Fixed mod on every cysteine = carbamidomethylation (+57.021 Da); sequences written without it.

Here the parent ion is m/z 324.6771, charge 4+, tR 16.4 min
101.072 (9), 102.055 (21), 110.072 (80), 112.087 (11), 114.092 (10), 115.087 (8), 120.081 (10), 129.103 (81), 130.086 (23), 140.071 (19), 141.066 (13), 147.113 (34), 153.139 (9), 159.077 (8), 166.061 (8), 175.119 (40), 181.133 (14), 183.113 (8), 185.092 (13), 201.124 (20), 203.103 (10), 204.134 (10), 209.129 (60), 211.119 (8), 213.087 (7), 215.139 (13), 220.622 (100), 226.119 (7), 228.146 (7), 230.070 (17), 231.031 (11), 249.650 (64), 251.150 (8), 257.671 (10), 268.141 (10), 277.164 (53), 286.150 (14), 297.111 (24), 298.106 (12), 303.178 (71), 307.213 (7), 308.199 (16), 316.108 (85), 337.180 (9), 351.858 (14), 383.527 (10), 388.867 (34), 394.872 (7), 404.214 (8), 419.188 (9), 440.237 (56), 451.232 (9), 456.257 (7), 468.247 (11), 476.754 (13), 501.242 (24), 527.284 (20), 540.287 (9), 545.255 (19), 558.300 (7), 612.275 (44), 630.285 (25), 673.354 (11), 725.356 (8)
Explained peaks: 175.12 -> y(1); 303.18 -> y(2); 440.24 -> y(3); 220.62 -> y(3)(2+); 277.16 -> y(4)(2+); 476.75 -> y(7)(2+); 527.28 -> y(8)(2+); 351.86 -> y(8)(3+); 394.87 -> y(9)(3+); 286.15 -> y(2)-17; 404.21 -> y(6)-17(2+); 468.25 -> y(7)-17(2+); 725.36 -> b(6)-18; 215.14 -> a(2); 501.24 -> TQRD internal; 101.07 -> imm Q; 102.06 -> imm E; 110.07 -> imm H; 112.09 -> imm R-17
Rank 1: IETQRDIHQR
Match probability: 0.99
Matched intensity: 40%
Bonds covered: 7 of 9
Precursor neutral mass: 1294.679 Da

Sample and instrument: Organism of origin: Homo sapiens. Conditions of this sample: method: Q Exactive, LC-MS/MS. Proteins were subjected to digestion with trypsin. Peptide fragmentation: HCD.